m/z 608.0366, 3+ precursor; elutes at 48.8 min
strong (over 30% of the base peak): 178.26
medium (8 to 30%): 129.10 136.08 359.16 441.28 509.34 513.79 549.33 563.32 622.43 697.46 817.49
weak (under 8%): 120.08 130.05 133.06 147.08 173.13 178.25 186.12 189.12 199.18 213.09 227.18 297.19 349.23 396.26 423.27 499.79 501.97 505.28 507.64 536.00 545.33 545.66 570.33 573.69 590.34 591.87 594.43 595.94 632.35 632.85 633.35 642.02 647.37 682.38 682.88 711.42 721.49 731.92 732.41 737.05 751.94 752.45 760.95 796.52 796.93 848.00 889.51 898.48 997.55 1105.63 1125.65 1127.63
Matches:
- KTEAKAFLHVPAKVIIG (prob. 90%)
Modifications: none
Share of listed intensity explained: 32%
Cleavages seen: 7 of 16
Peak annotations:
immonium F 120.08
y2 189.12
internal-PAK 297.19
y7 2+ 349.23
internal-VPAK 396.26
b9-NH3 2+ 505.28
internal-PAKVI 509.34
b9 2+ 513.79
b10 2+ 563.32
internal-PAKVII 622.43
b12 2+ 647.37
y7 697.46
b13 2+ 711.42
b14-H2O 2+ 751.94
b14-NH3 2+ 752.45
b14 2+ 760.95
y8 796.52
b15 2+ 817.49
b8 889.51
b10 1125.65

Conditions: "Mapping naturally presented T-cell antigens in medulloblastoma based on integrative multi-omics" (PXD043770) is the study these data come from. Sample species: Homo sapiens. Sample details: material: brain tumor tissue; clinical group: medulloblastoma; extract: HLA class II immunoprecipitation (Tü39 and L243). These peptides were analyzed without prior protease digestion. Instrument used: Orbitrap Fusion Lumos. Fragmentation used: HCD.